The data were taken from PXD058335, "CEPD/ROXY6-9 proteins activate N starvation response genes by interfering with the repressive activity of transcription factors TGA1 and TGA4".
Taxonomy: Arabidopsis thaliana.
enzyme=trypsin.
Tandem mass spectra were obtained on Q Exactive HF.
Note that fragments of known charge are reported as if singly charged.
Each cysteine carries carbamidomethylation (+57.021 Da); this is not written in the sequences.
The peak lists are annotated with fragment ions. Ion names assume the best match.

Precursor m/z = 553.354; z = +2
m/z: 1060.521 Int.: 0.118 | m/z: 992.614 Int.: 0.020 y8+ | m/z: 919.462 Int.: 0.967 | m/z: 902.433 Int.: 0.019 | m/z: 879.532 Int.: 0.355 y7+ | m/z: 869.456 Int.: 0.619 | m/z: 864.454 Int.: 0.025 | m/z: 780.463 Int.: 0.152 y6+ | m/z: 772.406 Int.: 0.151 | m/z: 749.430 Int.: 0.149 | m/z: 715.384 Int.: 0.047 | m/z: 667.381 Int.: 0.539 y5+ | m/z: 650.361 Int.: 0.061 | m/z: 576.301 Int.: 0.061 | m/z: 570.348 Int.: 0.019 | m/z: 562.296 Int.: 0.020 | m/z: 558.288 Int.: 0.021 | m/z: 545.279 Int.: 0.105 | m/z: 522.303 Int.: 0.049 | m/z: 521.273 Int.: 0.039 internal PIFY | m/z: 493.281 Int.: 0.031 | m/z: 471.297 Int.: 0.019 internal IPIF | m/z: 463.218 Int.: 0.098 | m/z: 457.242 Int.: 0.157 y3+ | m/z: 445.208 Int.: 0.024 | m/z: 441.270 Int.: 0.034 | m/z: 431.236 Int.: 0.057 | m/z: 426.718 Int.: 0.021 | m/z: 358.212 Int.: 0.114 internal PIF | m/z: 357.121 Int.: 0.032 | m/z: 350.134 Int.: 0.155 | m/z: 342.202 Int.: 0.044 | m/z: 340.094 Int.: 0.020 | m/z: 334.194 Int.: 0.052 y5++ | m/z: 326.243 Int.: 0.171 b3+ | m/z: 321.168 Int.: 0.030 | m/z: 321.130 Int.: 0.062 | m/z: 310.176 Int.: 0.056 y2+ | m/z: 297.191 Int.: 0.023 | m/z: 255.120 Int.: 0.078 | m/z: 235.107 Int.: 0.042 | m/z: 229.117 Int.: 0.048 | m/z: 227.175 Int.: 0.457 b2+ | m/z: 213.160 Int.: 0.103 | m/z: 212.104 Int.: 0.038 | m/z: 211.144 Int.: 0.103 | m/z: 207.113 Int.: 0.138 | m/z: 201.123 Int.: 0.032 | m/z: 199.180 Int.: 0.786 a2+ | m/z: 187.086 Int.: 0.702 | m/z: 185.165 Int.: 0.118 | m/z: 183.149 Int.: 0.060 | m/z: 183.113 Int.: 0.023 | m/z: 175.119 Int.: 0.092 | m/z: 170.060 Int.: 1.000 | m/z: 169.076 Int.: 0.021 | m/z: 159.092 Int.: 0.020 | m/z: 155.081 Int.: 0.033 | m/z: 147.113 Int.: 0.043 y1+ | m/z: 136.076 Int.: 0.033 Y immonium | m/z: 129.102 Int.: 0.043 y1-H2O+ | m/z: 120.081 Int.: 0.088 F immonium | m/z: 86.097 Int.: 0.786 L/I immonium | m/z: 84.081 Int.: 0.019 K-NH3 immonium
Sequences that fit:
  LIVIPIFYK [probable, 90%]
  LLVIPIFYK [outside chance, 5%]
Theoretical neutral mass: 1104.6947 Da; Intensity explained: 41%